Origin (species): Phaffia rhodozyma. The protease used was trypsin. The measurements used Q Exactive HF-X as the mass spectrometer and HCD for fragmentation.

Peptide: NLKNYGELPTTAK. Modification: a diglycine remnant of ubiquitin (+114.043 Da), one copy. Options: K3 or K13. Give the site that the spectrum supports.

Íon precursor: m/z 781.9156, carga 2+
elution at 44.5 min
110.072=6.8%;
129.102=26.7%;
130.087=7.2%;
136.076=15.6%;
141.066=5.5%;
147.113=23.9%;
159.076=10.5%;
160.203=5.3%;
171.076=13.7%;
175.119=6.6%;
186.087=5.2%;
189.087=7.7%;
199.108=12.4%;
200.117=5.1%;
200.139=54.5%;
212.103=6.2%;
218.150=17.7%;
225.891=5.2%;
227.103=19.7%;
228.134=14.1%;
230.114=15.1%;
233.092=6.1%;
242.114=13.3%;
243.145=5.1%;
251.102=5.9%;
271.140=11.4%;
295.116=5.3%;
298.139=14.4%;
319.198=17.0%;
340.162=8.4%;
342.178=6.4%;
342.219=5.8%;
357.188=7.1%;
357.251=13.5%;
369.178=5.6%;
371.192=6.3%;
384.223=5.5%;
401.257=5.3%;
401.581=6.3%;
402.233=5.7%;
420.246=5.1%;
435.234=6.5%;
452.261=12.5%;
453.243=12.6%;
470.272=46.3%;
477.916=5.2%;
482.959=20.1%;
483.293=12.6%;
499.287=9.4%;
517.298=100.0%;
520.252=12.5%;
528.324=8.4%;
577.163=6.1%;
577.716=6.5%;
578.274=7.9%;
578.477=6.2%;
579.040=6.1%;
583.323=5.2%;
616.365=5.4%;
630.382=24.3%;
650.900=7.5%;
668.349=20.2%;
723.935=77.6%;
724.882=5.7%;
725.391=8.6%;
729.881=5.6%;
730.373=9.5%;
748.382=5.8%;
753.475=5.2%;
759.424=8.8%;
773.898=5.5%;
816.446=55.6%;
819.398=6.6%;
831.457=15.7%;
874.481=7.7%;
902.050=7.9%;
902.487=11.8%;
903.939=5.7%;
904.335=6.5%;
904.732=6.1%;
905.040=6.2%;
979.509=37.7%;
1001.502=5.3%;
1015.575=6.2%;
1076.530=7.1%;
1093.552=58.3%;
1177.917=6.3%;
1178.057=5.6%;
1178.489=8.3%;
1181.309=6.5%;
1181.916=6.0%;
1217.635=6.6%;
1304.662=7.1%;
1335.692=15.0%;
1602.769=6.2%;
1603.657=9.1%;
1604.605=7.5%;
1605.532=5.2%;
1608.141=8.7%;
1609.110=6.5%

The modification is placed on K3, which gives NLK[+114.0429]NYGELPTTAK. On the basis of y5 at 517.298, y8 at 816.446 and y9 at 979.509, the site that fits is K3, not K13.

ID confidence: 99%
Assigned peaks:
y1	147.113
y2	218.150
y3	319.198
y4	420.246
y5	517.298
y6	630.382
y7	759.424
y8	816.446
y9	979.509
y10	1093.552
y11	1335.692
y11 2+	668.349
b2	228.134
b3	470.272
y1-H2O	129.102
y1-NH3	130.087
y4-H2O	402.233
y5-H2O	499.287
y10-NH3	1076.530
b3-H2O	452.261
b3-NH3	453.243
a2	200.139
int. PT	199.108
int. K[+114.0429]N	357.188
int. PTTA	371.192
int. K[+114.0429]NY	520.252
immonium Y	136.076